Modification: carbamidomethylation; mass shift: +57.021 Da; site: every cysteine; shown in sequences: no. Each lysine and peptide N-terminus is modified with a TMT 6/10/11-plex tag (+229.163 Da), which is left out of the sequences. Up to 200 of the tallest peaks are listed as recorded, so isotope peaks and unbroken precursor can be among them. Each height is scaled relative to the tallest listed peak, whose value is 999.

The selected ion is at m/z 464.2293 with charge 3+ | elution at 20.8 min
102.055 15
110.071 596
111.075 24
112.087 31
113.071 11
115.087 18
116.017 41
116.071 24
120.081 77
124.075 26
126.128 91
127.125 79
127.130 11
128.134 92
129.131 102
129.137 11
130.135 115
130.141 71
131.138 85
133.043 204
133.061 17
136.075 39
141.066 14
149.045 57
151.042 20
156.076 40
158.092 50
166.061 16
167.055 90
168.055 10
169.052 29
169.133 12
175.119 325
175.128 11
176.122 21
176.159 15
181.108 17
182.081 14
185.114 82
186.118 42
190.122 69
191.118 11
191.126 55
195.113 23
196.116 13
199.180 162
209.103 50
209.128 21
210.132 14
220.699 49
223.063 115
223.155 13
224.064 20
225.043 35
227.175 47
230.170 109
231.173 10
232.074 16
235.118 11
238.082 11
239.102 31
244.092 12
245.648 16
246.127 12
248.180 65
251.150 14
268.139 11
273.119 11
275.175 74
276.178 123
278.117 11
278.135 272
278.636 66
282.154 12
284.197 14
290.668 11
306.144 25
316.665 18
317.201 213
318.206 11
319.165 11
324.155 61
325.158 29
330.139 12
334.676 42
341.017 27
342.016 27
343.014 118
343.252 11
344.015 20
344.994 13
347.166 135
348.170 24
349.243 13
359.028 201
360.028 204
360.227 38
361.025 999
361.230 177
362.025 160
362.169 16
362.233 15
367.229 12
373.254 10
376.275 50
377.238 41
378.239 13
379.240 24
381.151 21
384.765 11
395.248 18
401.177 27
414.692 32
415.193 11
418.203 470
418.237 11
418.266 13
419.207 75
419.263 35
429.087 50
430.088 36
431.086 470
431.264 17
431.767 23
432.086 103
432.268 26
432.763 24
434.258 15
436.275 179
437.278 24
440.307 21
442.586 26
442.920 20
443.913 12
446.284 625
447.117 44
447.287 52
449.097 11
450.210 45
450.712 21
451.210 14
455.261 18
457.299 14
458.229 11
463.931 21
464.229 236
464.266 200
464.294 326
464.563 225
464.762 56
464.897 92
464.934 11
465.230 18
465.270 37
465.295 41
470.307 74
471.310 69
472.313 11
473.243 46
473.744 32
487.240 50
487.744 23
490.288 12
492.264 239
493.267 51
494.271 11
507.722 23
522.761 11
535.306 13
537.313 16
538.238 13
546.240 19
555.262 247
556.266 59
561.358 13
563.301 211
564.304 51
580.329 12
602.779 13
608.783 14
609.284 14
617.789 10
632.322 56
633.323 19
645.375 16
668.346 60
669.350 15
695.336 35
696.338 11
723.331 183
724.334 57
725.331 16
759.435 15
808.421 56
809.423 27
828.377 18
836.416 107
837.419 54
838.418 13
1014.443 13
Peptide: FN(deam)ACLHAGDR
Estimated confidence: 0.99
Calculated mass: 1389.6662 Da
Error: -0.1 ppm
Bond coverage: 8 of 9
Neutral mass: 1389.666 Da
Labelled peaks: 110.071 [imm H] | 111.075 [imm H isotope] | 112.087 [imm R-NH3] | 120.081 [imm F] | 126.128 [tag reporter] | 127.125 [tag reporter] | 127.130 [tag reporter] | 128.134 [tag reporter] | 129.131 [tag reporter] | 129.137 [tag reporter] | 130.135 [tag reporter] | 130.141 [tag reporter] | 131.138 [tag reporter] | 133.043 [imm C(cam)] | 158.092 [y1-NH3+] | 175.119 [y1+] | 176.122 [y1+ isotope] | 230.170 [intact tag] | 231.173 [intact tag isotope] | 244.092 [internal-AGD] | 273.119 [y2-NH3+] | 278.135 [y5++] | 278.636 [y5++ isotope] | 330.139 [y3-NH3+] | 334.676 [y6++] | 347.166 [y3+] | 348.170 [y3+ isotope] | 349.243 [a1+] | 377.238 [b1+] | 378.239 [b1+ isotope] | 381.151 [internal-HAGD] | 401.177 [y4-NH3+] | 414.692 [y7++] | 415.193 [y7++ isotope] | 418.203 [y4+] | 419.207 [y4+ isotope] | 450.210 [y8++] | 450.712 [y8++ isotope] | 451.210 [y8++ 2nd isotope] | 458.229 [p-H2O+++] | 464.229 [p+++] | 464.563 [p+++ isotope] | 464.897 [p+++ 2nd isotope] | 465.230 [p+++ 3rd isotope] | 487.240 [b6++] | 487.744 [b6++ isotope] | 492.264 [b2+] | 493.267 [b2+ isotope] | 494.271 [b2+ 2nd isotope] | 507.722 [y9++] | 522.761 [b7++] | 535.306 [a3+] | 538.238 [y5-NH3+] | 555.262 [y5+] | 556.266 [y5+ isotope] | 563.301 [b3+] | 564.304 [b3+ isotope] | 608.783 [b9++] | 609.284 [b9++ isotope] | 668.346 [y6+] | 669.350 [y6+ isotope] | 695.336 [a4+] | 696.338 [a4+ isotope] | 723.331 [b4+] | 724.334 [b4+ isotope] | 725.331 [b4+ 2nd isotope] | 808.421 [a5+] | 809.423 [a5+ isotope] | 828.377 [y7+] | 836.416 [b5+] | 837.419 [b5+ isotope] | 838.418 [b5+ 2nd isotope] | 1014.443 [y9+]

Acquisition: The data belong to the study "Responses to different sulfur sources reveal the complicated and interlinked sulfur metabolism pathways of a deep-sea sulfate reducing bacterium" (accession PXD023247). The sample originates from Oceanidesulfovibrio marinus. The sample: run type: fraction series; strain: CS1; material: cells. Cleaved with trypsin. Note that the data were acquired on Q Exactive Plus with HCD fragmentation.